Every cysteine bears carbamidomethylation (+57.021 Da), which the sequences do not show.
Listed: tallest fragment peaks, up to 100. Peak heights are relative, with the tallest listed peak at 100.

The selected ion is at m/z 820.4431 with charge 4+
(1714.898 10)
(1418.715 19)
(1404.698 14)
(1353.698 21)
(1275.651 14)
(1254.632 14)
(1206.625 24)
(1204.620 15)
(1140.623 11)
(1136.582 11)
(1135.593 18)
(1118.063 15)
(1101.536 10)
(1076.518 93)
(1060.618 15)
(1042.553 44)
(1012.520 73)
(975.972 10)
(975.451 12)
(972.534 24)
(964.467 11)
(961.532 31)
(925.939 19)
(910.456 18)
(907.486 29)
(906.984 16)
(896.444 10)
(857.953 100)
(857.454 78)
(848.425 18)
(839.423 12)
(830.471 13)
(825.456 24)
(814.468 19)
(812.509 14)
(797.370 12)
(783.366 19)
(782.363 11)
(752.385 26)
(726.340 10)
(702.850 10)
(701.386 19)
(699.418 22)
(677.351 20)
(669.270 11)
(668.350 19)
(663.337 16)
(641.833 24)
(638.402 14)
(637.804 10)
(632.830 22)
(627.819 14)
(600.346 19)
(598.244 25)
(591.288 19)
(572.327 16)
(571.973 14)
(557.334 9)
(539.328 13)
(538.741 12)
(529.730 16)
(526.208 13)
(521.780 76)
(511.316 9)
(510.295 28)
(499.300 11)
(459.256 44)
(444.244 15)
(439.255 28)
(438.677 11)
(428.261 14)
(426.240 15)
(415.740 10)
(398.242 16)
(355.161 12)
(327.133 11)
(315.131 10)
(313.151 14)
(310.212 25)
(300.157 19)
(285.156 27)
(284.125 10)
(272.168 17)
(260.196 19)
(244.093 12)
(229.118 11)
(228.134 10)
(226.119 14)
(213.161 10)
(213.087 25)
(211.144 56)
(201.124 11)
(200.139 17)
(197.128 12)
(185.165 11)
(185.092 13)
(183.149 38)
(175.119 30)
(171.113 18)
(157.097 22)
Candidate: LGTTALKPGAEGADAIVPLVEAKPIM(+15.99)QPFGDR
How sure: 0.90
Modified residues: oxidation on M26
Theoretical neutral mass: 3277.7380 Da
Error: +1.6 ppm
Matched intensity: 42%
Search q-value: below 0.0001
Organism: Ruegeria pomeroyi
Precursor neutral mass: 3277.743 Da
Order not shown by the fragments: L1-G2, T3-A5, K7-D14, P18-L19, P24-Q27, P28-D31
Peak annotations:
mz,ion
175.12,y1
591.29,y5
1076.52,y9
1204.62,y10
1275.65,y11
1404.70,y12
702.85,y12²⁺
752.39,y13²⁺
857.45,y15²⁺
571.97,y15³⁺
906.98,y16²⁺
171.11,b2
444.24,b5
557.33,b6
641.83,b14²⁺
1353.70,b15
677.35,b15²⁺
1012.52,y9-CH4SO
1140.62,y10-CH4SO
825.46,y15-CH4SO²⁺
632.83,b14-H2O²⁺
668.35,b15-H2O²⁺
226.12,PGA internal
244.09,GAD internal
300.16,DAI internal
310.21,IVP internal
315.13,GAEG internal
355.16,PGAE internal
439.26,PLVE internal
510.30,PLVEA internal
857.95,y15²⁺ isotope
907.49,y16²⁺ isotope
Further peaks fit a co-eluting peptide: LKGTQSYADIAGADVCIVTAGVPR, 3+, precursor 821.43. Ions: y4 428.26, y5 499.30, y6 600.35, y7 699.42, b9 964.47, y9 972.53

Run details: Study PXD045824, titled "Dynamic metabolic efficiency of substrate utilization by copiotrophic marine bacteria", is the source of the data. Species in the dataset: Alteromonas macleodii and Ruegeria pomeroyi DSS-3. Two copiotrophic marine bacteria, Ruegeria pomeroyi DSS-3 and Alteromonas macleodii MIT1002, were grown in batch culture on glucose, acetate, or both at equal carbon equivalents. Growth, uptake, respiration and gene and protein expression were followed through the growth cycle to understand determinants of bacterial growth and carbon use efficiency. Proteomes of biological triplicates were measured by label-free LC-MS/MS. Sample details: strain: DSS-3; material: cells; medium: glucose + acetate. The protein sample was treated with trypsin for digestion. MS/MS acquired on Orbitrap Fusion.